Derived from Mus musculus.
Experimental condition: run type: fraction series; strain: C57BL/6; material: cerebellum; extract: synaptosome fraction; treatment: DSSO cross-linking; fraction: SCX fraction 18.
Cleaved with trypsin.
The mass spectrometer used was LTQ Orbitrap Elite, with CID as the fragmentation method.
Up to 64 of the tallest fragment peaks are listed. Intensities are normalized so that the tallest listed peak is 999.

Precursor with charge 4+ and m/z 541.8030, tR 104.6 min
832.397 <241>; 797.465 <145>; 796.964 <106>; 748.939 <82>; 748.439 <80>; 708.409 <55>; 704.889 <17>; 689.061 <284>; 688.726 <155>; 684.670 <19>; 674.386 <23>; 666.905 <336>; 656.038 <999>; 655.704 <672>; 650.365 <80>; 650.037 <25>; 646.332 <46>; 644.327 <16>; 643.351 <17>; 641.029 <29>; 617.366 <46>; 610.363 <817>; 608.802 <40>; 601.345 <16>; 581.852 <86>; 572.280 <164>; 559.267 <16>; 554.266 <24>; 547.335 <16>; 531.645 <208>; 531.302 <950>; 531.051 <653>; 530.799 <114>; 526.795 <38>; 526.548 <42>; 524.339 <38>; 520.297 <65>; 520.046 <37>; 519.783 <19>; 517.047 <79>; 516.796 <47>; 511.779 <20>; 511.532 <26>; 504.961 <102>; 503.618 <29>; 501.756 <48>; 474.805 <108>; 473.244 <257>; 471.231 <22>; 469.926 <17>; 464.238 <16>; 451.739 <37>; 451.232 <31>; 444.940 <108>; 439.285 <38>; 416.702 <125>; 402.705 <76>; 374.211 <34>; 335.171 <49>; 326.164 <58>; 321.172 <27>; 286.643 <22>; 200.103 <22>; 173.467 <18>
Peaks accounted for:
439.285: y8²⁺
474.805: y9²⁺ +A
524.339: y10²⁺ +V
581.852: y11²⁺ +D
610.363: y12²⁺ +G
666.905: y13²⁺ +L
444.940: y13³⁺
748.439: y14²⁺ +Y
796.964: y15²⁺ +P
531.645: y15³⁺
617.366: y17³⁺ +RT
655.704: y18³⁺ +D
688.726: y19³⁺ +V
516.796: y19⁴⁺
200.103: b2 +(carb)-GV
471.231: b4 +DR
572.280: b5 +T
286.643: b5²⁺
335.171: b6²⁺ +P
832.397: b7 +Y
416.702: b7²⁺
473.244: b8²⁺ +L
501.756: b9²⁺ +G
559.267: b10²⁺ +D
608.802: b11²⁺ +V
644.327: b12²⁺ +A
554.266: b5-H2O
326.164: b6-H2O²⁺
464.238: b8-H2O²⁺
374.211: internal PYL
517.047: y19⁴⁺ 13C
656.038: y18³⁺ 13C
689.061: y19³⁺ 13C
748.939: y14²⁺ 13C
797.465: y15²⁺ 13C
Leading candidate: (carb)-GVDRTPYLGDVAIVVHPGKK (70%)
Precursor neutral mass: 2163.183 Da